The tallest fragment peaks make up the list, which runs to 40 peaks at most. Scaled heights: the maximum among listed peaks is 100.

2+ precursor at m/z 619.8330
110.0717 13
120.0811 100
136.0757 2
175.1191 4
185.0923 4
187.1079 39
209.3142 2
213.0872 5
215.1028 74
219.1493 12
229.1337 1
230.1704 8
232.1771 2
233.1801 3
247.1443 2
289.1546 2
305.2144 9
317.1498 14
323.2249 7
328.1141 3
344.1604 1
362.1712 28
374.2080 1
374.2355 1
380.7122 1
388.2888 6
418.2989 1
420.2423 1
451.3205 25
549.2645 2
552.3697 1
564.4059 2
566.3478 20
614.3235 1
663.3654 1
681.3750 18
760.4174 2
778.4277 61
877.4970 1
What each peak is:
451.32 y1
566.35 y2
681.38 y3
778.43 y4
877.50 y5
215.10 b2
362.17 b3
663.37 y3-H2O
760.42 y4-H2O
380.71 y4-H2O 2+
344.16 b3-H2O
187.11 a2
185.09 internal-PD-CO
213.09 internal-PD
219.15 internal-VF-CO
247.14 internal-VF
328.11 internal-PDD
120.08 immonium F
305.21 cleaved tag
Hits:
1. DVFVPDDK[+304.2071]	confident
Modified residues: a TMTpro tag on K8
Molecular formula: C50[13C]7H88N10[15N]2O18
Monoisotopic mass: 1237.6515 Da
Precursor mass error: -0.0 ppm
Matched intensity: 85%
Bond coverage: 6 of 7
Measured neutral mass: 1237.651 Da

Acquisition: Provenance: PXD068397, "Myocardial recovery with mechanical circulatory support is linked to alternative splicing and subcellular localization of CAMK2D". The biological material was derived from Homo sapiens. enzyme=trypsin. Recorded on Q Exactive HF-X. Charge deconvolution was applied to those fragments whose charge was readable.